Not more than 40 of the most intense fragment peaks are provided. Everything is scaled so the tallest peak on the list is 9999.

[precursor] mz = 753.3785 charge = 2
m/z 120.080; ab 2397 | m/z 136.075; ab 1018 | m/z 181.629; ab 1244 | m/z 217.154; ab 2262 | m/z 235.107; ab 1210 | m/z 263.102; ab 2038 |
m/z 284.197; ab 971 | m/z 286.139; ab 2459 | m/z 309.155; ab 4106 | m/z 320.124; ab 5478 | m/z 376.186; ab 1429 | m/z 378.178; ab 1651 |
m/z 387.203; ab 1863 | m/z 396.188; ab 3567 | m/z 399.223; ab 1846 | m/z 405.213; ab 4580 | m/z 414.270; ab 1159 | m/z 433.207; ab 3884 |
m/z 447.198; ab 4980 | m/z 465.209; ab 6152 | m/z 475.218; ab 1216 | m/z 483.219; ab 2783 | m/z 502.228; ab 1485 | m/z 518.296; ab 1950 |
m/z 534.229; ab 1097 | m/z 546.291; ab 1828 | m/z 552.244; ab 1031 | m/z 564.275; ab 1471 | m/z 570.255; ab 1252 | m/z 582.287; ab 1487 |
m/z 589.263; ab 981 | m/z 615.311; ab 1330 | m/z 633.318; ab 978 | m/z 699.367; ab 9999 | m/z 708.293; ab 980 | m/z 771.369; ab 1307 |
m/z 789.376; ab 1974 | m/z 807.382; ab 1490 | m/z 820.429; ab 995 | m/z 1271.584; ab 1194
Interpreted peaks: 217.154 = y2, 699.367 = y7, 263.102 = b2, 320.124 = b3, 433.207 = b4, 546.291 = b5, 633.318 = b6, 807.382 = b8, 615.311 = b6-H2O, 789.376 = b8-H2O, 1271.584 = b13-H2O, 235.107 = a2, 405.213 = a4, 518.296 = a5, 284.197 = int GLL, 286.139 = int DGL, 309.155 = int PPN, 396.188 = int SPPN, 399.223 = int DGLL, 483.219 = int PPNSS, 582.287 = int PPNSSV, 120.080 = imm F
Best hit: FDGLLSSSPPNSSVV (prob. 99%)
Mods: none | Molecular formula: C66H104N16O24 | Calculated mass: 1504.7409 Da | Error: +1.0 ppm | Matched intensity: 66% | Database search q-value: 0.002 | Specificity: one end was not made by the enzyme | Order not shown by the fragments: F1-D2, P9-S13

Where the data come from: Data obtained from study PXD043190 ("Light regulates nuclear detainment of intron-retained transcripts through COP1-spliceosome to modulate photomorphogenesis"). Taxonomy: Arabidopsis thaliana. Sample details: genotype: DCS3 overexpression (HA tag); treatment: immunoprecipitation bait DCS3 (HA tag). The proteins had been digested by trypsin. Fragment spectra were generated by HCD and measured on Orbitrap Fusion.